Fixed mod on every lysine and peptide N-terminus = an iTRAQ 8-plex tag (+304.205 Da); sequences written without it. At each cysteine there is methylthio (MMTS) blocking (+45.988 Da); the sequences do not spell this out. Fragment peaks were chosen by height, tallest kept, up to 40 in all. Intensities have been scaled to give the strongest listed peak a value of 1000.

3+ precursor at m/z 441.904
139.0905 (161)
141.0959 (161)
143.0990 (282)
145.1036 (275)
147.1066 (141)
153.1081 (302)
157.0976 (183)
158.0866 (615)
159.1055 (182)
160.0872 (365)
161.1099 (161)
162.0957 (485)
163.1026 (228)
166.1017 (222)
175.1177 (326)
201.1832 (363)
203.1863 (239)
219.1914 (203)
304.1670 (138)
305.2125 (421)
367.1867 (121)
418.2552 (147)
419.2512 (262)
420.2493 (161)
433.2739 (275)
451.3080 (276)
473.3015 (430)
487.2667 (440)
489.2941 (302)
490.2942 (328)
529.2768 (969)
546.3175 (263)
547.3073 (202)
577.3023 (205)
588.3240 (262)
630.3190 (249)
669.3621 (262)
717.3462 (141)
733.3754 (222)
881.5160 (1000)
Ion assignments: 175.1177 y1, 304.1670 y2, 529.2768 y4, 630.3190 y5, 419.2512 b1, 490.2942 b2, 547.3073 b3, 305.2125 tag ion
Best match: NAGFTPQER
Estimated confidence: very high
Formula: C50[13C]7H90N17[15N]O18
Calculated mass: 1322.6886 Da
Bond coverage: 7 of 8
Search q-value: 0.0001
Organism: Homo sapiens
Measured neutral mass: 1322.690 Da

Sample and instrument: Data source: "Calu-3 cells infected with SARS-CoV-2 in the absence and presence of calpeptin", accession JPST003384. This sample is of Homo sapiens origin. Recorded for this sample: strain: Calu-3; material: cells. Proteins were subjected to digestion with trypsin. Which instrument? TripleTOF 5600.